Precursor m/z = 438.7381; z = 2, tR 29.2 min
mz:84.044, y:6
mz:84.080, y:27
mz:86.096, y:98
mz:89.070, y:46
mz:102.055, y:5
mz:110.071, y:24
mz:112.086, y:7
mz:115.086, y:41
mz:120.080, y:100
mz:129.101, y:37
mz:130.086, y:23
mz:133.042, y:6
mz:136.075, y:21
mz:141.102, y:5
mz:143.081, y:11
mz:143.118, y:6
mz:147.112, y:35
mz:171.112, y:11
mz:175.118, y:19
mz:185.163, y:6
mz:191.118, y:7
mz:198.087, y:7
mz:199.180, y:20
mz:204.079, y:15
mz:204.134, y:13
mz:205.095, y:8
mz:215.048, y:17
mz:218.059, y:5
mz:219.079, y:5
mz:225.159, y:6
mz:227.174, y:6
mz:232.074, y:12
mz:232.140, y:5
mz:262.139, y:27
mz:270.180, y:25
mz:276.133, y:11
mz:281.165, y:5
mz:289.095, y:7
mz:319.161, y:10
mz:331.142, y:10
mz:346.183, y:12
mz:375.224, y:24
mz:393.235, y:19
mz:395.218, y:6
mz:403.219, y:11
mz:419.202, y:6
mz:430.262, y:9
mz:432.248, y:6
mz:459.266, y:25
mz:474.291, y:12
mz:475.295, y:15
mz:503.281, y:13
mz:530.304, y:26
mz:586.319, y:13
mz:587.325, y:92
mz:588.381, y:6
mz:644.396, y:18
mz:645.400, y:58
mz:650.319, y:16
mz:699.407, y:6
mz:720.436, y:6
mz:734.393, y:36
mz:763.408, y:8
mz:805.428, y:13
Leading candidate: AAFGALNGR (prob. 99%)
Molecular formula: C38H61N13O11; Theoretical neutral mass: 875.4613 Da; Precursor mass error: +0.3 ppm; Share of listed intensity explained: 43%; Source protein: Splicing factor, CC1 family protein (TGME49_312530, A0A125YMG0); Species: Toxoplasma gondii; Neutral mass: 875.462 Da
Fragment matches:
mz:84.044, y:6, label:unassigned
mz:84.080, y:27, label:unassigned
mz:86.096, y:98, label:Imm-L/I
mz:89.070, y:46, label:unassigned
mz:102.055, y:5, label:unassigned
mz:110.071, y:24, label:unassigned
mz:112.086, y:7, label:Imm-R-NH3
mz:115.086, y:41, label:a_2
mz:120.080, y:100, label:Imm-F
mz:129.101, y:37, label:unassigned
mz:130.086, y:23, label:unassigned
mz:133.042, y:6, label:unassigned
mz:136.075, y:21, label:unassigned
mz:141.102, y:5, label:unassigned
mz:143.081, y:11, label:b_2
mz:143.118, y:6, label:unassigned
mz:147.112, y:35, label:unassigned
mz:171.112, y:11, label:unassigned
mz:175.118, y:19, label:y_1
mz:185.163, y:6, label:unassigned
mz:191.118, y:7, label:unassigned
mz:198.087, y:7, label:unassigned
mz:199.180, y:20, label:unassigned
mz:204.079, y:15, label:unassigned
mz:204.134, y:13, label:unassigned
mz:205.095, y:8, label:internal FG
mz:215.048, y:17, label:unassigned
mz:218.059, y:5, label:unassigned
mz:219.079, y:5, label:unassigned
mz:225.159, y:6, label:unassigned
mz:227.174, y:6, label:unassigned
mz:232.074, y:12, label:unassigned
mz:232.140, y:5, label:y_2
mz:262.139, y:27, label:unassigned
mz:270.180, y:25, label:unassigned
mz:276.133, y:11, label:internal AFG
mz:281.165, y:5, label:unassigned
mz:289.095, y:7, label:unassigned
mz:319.161, y:10, label:unassigned
mz:331.142, y:10, label:unassigned
mz:346.183, y:12, label:y_3
mz:375.224, y:24, label:unassigned
mz:393.235, y:19, label:unassigned
mz:395.218, y:6, label:unassigned
mz:403.219, y:11, label:y_8^2
mz:419.202, y:6, label:unassigned
mz:430.262, y:9, label:unassigned
mz:432.248, y:6, label:unassigned
mz:459.266, y:25, label:y_4
mz:474.291, y:12, label:unassigned
mz:475.295, y:15, label:unassigned
mz:503.281, y:13, label:unassigned
mz:530.304, y:26, label:y_5
mz:586.319, y:13, label:unassigned
mz:587.325, y:92, label:y_6
mz:588.381, y:6, label:unassigned
mz:644.396, y:18, label:unassigned
mz:645.400, y:58, label:unassigned
mz:650.319, y:16, label:unassigned
mz:699.407, y:6, label:unassigned
mz:720.436, y:6, label:unassigned
mz:734.393, y:36, label:y_7
mz:763.408, y:8, label:unassigned
mz:805.428, y:13, label:y_8
Probable co-eluting peptide: AC[Carbamidomethyl]GLVLDK, charge 2, m/z 438.24; its peaks: 147.11 [y_1], 232.07 [b_2], 262.14 [y_2], 289.10 [b_3], 375.22 [y_3], 474.29 [y_4], 644.40 [y_6]

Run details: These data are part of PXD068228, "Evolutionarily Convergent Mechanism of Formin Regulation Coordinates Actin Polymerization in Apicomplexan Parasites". The material is from Toxoplasma gondii ME49. Sample details: strain: ME49; extract: in-gel tryptic digest. Proteins were proteolysed with trypsin. MS/MS acquired on Orbitrap Eclipse.